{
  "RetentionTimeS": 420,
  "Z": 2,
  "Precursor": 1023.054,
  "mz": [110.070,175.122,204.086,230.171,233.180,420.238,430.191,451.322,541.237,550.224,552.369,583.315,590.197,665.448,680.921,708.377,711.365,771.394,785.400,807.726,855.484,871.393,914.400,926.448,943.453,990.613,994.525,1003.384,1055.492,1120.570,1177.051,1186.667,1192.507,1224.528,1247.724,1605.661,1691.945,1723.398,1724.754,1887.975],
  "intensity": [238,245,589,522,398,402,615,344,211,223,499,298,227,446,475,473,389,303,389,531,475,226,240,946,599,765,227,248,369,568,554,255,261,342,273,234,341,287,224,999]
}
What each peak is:
ion	m/z
y1 +K[TMTpro]	451.322
y2 +T	552.369
y3 +L	665.448
y6 +PLD	990.613
y8 +QE	1247.724
b1 +[TMTpro]-D	420.238
b2 +Y	583.315
b3 +Q	711.365
b5 +SQ	926.448
b6 +E	1055.492
Possible identities:
1. [TMTpro]-DYQSQEPLDLTK[TMTpro] [0.99]
Modified residues: a TMTpro tag on the N-terminus and a TMTpro tag on K12; Formula: C78[13C]14H147N17[15N]4O30; Calculated mass: 2044.0974 Da; Share of listed intensity explained: 29%; Bonds covered: 9 of 11; Source protein: Cordon-bleu protein-like 1 (COBLL1, Q53SF7); Residues: 192-203; Precursor neutral mass: 2044.093 Da; Order not shown by the fragments: P7-D9

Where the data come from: Biological source: Homo sapiens. Digestion enzyme: trypsin. These are HCD spectra acquired on Orbitrap Astral.